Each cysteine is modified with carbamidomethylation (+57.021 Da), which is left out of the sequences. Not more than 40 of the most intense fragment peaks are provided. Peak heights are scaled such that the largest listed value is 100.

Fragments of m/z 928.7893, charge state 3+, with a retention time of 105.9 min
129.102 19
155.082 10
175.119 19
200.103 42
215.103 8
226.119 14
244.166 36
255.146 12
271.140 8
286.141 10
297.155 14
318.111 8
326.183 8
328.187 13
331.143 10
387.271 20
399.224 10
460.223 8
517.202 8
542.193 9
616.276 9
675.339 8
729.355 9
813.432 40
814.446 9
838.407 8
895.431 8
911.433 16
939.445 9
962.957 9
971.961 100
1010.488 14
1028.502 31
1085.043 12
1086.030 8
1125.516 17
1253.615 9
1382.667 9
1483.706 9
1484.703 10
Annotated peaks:
- 175.119: y(1)
- 675.339: y(6)
- 838.407: y(7)
- 939.445: y(8)
- 1010.488: y(9)
- 1125.516: y(10)
- 1253.615: y(11)
- 1382.667: y(12)
- 1483.706: y(13)
- 971.961: y(18)(2+)
- 1028.502: y(19)(2+)
- 1085.043: y(20)(2+)
- 200.103: b(3)
- 331.143: b(4)
- 517.202: b(6)
- 616.276: b(7)
- 729.355: b(8)
- 962.957: y(18)-H2O(2+)
- 155.082: int(PG)
- 215.103: int(DV)
- 226.119: int(PGA)
- 286.141: int(ADV)
- 297.155: int(PGAA)
- 318.111: int(MAD)
- 328.187: int(DVI)
- 399.224: int(ADVI)
- 1484.703: y(13)+i
Top hit: GAAMADVILPGAAYTEKDATYVNTEGR
Confidence in the match: 99%
Competing matches: nothing close
Modified residues: none
Calculated mass: 2783.3436 Da
Bond coverage: 15 of 26
Residues whose order the peaks leave open: G1-A3, A5-D6, P10-Y14, V22-G26

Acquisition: The analysed material came from Dreissena rostriformis bugensis. The sample: material: digestive gland. Digestion of the proteins employed trypsin. What were the spectra measured on? Q Exactive HF-X.